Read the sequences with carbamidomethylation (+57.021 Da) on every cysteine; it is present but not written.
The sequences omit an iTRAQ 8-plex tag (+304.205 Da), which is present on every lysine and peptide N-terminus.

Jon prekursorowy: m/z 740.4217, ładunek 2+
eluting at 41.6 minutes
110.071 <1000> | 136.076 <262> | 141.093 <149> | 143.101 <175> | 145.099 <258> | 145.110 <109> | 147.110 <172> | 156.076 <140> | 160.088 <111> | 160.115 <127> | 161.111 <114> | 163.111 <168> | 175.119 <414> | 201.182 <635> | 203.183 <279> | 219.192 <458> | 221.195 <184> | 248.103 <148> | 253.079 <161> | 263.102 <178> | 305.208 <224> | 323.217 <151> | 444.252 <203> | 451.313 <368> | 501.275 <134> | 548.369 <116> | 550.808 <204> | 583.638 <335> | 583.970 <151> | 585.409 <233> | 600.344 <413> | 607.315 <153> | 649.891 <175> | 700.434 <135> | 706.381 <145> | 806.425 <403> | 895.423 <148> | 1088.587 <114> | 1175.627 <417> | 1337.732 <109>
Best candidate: SSVSDDIALIR (0.90)
Modifications: only the fixed ones
Theoretical neutral mass: 1478.8247 Da
Share of listed intensity explained: 12%
Taxon: Penaeus vannamei
Observed mass: 1478.829 Da
Annotation: 175.119: y1 +R | 585.409: y5 | 700.434: y6 +D | 501.275: y9²⁺ +VSD | 1088.587: y10 +S | 895.423: b6

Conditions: In terms of species, the sample is from Penaeus vannamei. Sample conditions: material: hepatopancreas; treatment: white spot syndrome virus infection; time: 12 h post infection. The peptides come from proteins digested with trypsin. Data were collected on Q Exactive HF.